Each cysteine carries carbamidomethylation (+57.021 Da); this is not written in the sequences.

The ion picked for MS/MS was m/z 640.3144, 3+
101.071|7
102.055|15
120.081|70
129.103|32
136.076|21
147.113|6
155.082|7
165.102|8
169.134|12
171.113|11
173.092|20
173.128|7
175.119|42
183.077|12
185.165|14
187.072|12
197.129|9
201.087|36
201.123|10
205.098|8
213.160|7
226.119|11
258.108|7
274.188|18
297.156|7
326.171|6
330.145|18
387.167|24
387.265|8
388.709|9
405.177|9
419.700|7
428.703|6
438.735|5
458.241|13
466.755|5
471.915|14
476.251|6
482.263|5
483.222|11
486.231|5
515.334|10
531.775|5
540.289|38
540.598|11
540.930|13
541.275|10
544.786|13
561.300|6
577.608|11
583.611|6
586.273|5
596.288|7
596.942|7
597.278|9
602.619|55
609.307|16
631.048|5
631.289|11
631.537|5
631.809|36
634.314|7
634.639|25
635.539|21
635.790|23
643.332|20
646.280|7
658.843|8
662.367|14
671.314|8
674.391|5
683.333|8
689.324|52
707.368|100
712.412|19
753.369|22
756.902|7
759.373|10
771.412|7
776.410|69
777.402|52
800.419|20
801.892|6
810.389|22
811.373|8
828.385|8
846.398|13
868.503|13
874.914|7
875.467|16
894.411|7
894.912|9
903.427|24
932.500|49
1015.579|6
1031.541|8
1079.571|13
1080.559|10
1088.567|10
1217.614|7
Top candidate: IGENKDAMD[-18.0106]GWFRLER (confidence 80%)
Measured neutral mass: 1917.921 Da
Marked peaks: 102.055 = imm. E | 120.081 = imm. F | 171.113 = b2 | 175.119 = y1 | 482.263 = y7^2 | 540.598 = y13^3 | 540.930 = y13^3+i | 583.611 = y14^3 | 596.288 = y9^2 | 602.619 = y15^3 | 631.809 = y10^2 | 634.314 = precursor-18^3 | 634.639 = precursor-17^3 | 689.324 = y11^2 | 753.369 = y12^2 | 810.389 = y13^2 | 874.914 = y14^2 | 894.411 = y15-18^2 | 894.912 = y15-17^2 | 903.427 = y15^2

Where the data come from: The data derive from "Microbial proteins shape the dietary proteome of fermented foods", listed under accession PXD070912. Experimental condition: material: tempeh; extract: SDS lysate, S-Trap tryptic peptides. Enzymatic digestion was performed using trypsin. Instrument: Orbitrap Exploris 480 (fragmentation by HCD).